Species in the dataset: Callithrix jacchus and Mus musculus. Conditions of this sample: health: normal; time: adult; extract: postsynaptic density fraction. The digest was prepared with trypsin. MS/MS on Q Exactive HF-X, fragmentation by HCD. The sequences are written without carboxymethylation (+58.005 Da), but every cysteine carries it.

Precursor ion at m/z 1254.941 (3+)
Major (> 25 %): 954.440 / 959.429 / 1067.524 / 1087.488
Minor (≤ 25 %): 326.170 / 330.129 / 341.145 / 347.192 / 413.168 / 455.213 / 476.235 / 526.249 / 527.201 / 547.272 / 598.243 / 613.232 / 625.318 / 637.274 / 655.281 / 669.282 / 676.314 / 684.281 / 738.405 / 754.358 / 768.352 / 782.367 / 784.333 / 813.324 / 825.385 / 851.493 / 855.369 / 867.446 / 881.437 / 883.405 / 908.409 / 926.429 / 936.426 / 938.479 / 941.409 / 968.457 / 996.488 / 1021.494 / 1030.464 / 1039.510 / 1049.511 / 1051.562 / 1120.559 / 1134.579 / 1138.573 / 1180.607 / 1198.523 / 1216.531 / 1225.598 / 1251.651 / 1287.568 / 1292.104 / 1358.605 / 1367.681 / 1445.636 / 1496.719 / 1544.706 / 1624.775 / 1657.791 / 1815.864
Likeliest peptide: AEEPVEEAVIIPGADADAAVGTLVSAAEGAPGEEAEAEK - very high
PTMs: none
Chemical formula: C160H256N40O64
Matched intensity: 68%
Bond coverage: 21 of 38
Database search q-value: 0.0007
Species: Callithrix jacchus
Observed mass: 3761.801 Da
Order not fixed by the main ion series: A1-E3, P4-V5, P12-V20, G21-T22, P31-E33, A37-K39
Labelled peaks:
326.170	internal-EPV
330.129	b_3
341.145	internal-PGAD
347.192	y_3
413.168	internal-PGEE
455.213	internal-EEPV
476.235	y_4
526.249	b_5
547.272	y_5
625.318	internal-PVEEAV
676.314	y_6
784.333	b_7
855.369	b_8
936.426	b_9-H2O
954.440	b_9
959.429	y_9
1030.464	y_10
1049.511	b_10-H2O
1067.524	b_10
1087.488	y_11
1180.607	b_11
1198.523	y_12-H2O
1216.531	y_12
1287.568	y_13
1292.104	y_28^2+
1358.605	y_14
1445.636	y_15
1544.706	y_16
1657.791	y_17
1815.864	y_19